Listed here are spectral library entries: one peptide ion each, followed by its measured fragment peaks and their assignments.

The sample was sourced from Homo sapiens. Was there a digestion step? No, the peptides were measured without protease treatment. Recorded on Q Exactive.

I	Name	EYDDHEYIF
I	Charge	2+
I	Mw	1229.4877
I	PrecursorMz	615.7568
Mass | RA | assignment
---: | ---: | ---:
120.077 | 39 | 
129.102 | 1 | 
131.049 | 1 | 
136.076 | 27 | Y immonium
149.059 | 1 | 
166.054 | 2 | 
166.086 | 57 | y1
173.092 | 3 | 
182.081 | 1 | 
247.108 | 13 | 
249.160 | 2 | 
253.094 | 1 | DH internal
265.118 | 15 | a2
267.109 | 4 | HE internal
275.104 | 5 | b2-18
279.170 | 7 | y2
293.114 | 2 | b2
299.139 | 1 | 
327.168 | 1 | 
368.119 | 2 | DDH internal
372.132 | 1 | 
382.136 | 4 | DHE internal
390.129 | 2 | b3-18
412.160 | 2 | HEY-18 internal
430.171 | 2 | HEY internal
444.661 | 1 | 
469.169 | 2 | 
497.163 | 11 | DDHE internal
517.204 | 2 | 
543.254 | 1 | HEYI internal
545.199 | 3 | DHEY internal
596.213 | 1 | 
632.231 | 13 | a5
642.215 | 24 | b5-18
658.287 | 2 | 
660.224 | 26 | b5
725.254 | 1 | 
728.294 | 1 | 
743.261 | 12 | 
745.310 | 2 | 
753.242 | 3 | 
761.276 | 8 | a6
771.258 | 100 | b6-18
773.298 | 6 | 
789.265 | 53 | b6
823.283 | 5 | 
840.482 | 1 | 
841.468 | 1 | 
888.314 | 2 | 
902.350 | 2 | 
906.333 | 29 | 
916.313 | 4 | 
924.338 | 23 | a7
934.323 | 73 | b7-18
936.338 | 4 | 
938.374 | 1 | 
952.332 | 65 | b7
1019.408 | 7 | 
1037.423 | 6 | a8
1047.405 | 10 | b8-18
1065.417 | 11 | b8
Match probability: 95%
Alternatives: EYDHDEYIF (5%)

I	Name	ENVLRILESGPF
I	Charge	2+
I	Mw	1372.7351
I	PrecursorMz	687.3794
Mass | RA | assignment
---: | ---: | ---:
120.079 | 1 | F immonium
127.086 | 4 | GP-28 internal
155.081 | 7 | GP internal
166.087 | 1 | y1
181.061 | 1 | 
199.071 | 1 | 
217.133 | 2 | 
226.082 | 4 | b2-18
242.114 | 2 | SGP internal
244.093 | 8 | b2
263.139 | 76 | y2
297.155 | 2 | 
320.160 | 14 | y3
325.151 | 3 | b3-18
343.161 | 3 | b3
361.188 | 2 | 
407.192 | 6 | y4
472.216 | 1 | 
518.227 | 1 | y5-18
536.235 | 3 | y5
594.338 | 2 | b5-18
595.327 | 1 | 
612.346 | 9 | b5
697.436 | 4 | a6
707.421 | 4 | b6-18
724.453 | 1 | 
725.432 | 7 | b6
792.511 | 2 | 
810.518 | 10 | a7
820.502 | 8 | b7-18
838.514 | 24 | b7
900.495 | 1 | y8-18
918.504 | 10 | y8
921.553 | 1 | 
939.563 | 8 | a8
949.547 | 10 | b8-18
967.557 | 47 | b8
1008.578 | 3 | 
1024.576 | 1 | 
1026.592 | 5 | a9
1031.589 | 19 | y9
1036.579 | 10 | b9-18
1054.590 | 22 | b9
1065.603 | 6 | 
1075.590 | 5 | 
1081.603 | 3 | 
1083.614 | 19 | a10
1093.599 | 31 | b10-18
1095.594 | 2 | 
1111.610 | 100 | b10
1130.654 | 11 | y10
Match probability: 99%